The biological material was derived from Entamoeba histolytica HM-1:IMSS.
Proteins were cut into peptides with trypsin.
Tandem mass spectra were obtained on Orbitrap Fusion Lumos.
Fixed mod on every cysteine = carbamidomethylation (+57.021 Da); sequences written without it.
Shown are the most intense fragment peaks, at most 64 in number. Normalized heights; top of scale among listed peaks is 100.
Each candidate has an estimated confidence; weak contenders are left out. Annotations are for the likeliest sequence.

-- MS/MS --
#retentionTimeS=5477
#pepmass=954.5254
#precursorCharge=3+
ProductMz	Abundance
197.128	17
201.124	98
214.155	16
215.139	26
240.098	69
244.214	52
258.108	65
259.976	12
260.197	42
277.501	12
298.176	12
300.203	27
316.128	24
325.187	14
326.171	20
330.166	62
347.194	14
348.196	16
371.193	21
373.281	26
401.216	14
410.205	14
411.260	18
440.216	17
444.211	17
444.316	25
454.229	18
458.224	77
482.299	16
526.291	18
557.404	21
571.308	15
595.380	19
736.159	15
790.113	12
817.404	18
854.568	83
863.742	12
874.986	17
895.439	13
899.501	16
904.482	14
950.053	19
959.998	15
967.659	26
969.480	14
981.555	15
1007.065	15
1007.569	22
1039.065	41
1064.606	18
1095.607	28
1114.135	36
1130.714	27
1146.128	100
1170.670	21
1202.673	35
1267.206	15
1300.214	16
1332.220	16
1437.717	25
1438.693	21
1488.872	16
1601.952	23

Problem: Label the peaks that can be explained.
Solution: 260.197 -> y2, 373.281 -> y3, 444.316 -> y4, 557.404 -> y5, 854.568 -> y8, 967.659 -> y9, 1130.714 -> y10, 1488.872 -> y13, 1601.952 -> y14, 981.555 -> y17(2+), 1039.065 -> y18(2+), 1095.607 -> y19(2+), 1146.128 -> y20(2+), 1202.673 -> y21(2+), 201.124 -> b2, 330.166 -> b3, 458.224 -> b4, 571.308 -> b5, 1007.065 -> y18-64(2+), 1114.135 -> y20-64(2+), 1170.670 -> y21-64(2+), 440.216 -> b4-18, 197.128 -> internal IT-18, 215.139 -> internal IT, 240.098 -> internal EQ-18, 258.108 -> internal EQ, 298.176 -> internal LPS, 371.193 -> internal LEQ, 411.260 -> internal LPSI, 444.211 -> internal TLDN, 482.299 -> internal PSILA, 595.380 -> internal PSILAL, 1007.569 -> y18-64(2+) M+1

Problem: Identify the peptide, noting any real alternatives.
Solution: SLEQITLDNVM[Oxidation]LDDKYLPSILALLK - 99%

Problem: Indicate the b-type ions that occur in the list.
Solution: b2, b3, b4 and b5.